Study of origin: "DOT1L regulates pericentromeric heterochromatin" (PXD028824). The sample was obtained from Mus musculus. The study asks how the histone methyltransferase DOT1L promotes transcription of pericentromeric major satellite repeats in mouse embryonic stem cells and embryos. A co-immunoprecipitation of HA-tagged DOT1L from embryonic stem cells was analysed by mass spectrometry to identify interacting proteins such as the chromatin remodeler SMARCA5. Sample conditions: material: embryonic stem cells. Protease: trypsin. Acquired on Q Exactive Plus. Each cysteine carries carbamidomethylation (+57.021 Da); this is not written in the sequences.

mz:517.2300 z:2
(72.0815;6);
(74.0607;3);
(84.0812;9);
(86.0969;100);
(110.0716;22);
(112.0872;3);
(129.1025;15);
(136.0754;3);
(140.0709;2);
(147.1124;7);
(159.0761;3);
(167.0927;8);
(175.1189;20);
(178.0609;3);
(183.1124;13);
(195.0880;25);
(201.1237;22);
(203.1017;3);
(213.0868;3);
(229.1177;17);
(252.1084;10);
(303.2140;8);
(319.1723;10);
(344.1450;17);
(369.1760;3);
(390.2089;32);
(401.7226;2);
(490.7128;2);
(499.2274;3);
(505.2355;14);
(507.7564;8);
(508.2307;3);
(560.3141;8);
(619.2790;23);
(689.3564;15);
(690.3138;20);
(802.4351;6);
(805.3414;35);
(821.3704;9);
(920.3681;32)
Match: LDDANDAGSR
Confidence: 99%
Molecular formula: C39H64N14O19 | Calculated mass: 1032.4472 Da | Bond coverage: 8 of 9 | Protein: DNA topoisomerase 2-alpha (Top2a, Q01320) | Taxon: Mus musculus | Observed mass: 1032.445 Da
Matched peaks: imm(L/I) at 86.0969, imm(R-NH3) at 112.0872, y1 at 175.1189, a2 at 201.1237, b2 at 229.1177, y3 at 319.1723, b3 at 344.1450, y4 at 390.2089, y5 at 505.2355, y6 at 619.2790, y7 at 690.3138, y8 at 805.3414, y9 at 920.3681